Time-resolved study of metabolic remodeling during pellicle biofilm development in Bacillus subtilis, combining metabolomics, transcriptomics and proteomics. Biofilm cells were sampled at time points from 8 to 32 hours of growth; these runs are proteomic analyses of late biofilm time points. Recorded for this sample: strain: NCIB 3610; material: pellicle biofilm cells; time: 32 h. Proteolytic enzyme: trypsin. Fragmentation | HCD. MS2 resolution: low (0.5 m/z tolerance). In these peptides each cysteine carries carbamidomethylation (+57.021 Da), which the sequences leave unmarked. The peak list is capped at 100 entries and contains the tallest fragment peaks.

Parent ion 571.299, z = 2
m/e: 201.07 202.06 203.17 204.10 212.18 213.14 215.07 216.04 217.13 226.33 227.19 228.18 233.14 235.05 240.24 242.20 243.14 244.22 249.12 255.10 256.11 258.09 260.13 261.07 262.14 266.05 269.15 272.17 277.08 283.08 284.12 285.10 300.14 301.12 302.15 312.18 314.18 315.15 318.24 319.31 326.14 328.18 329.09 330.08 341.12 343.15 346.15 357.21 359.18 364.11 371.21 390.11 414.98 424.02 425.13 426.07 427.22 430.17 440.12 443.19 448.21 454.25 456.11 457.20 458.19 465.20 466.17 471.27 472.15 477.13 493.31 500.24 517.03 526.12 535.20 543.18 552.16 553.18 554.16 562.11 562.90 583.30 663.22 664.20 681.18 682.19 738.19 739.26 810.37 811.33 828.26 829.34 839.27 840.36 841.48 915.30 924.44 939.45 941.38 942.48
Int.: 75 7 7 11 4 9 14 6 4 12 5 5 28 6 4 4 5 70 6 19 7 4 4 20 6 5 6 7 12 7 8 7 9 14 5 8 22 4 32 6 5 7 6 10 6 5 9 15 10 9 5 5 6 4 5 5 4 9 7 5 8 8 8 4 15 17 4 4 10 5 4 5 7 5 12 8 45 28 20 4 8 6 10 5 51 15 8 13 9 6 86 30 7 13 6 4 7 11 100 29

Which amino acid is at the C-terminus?
Lysine, i.e. K.

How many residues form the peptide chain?
Its length is 10 residues.

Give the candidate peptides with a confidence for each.
TVIFESFNGK
Assignment confidence: 99%

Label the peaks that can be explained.
201.07: b2 | 204.10: y2 | 300.14: y3-H2O | 301.12: y3-NH3 | 314.18: b3 | 318.24: y3 | 443.19: b4-H2O | 465.20: y4 | 466.17: y4 M+1 | 535.20: y5-NH3 | 552.16: y5 | 663.22: y6-H2O | 681.18: y6 | 682.19: y6 M+1 | 828.26: y7 | 829.34: y7 M+1 | 941.38: y8 | 942.48: y8 M+1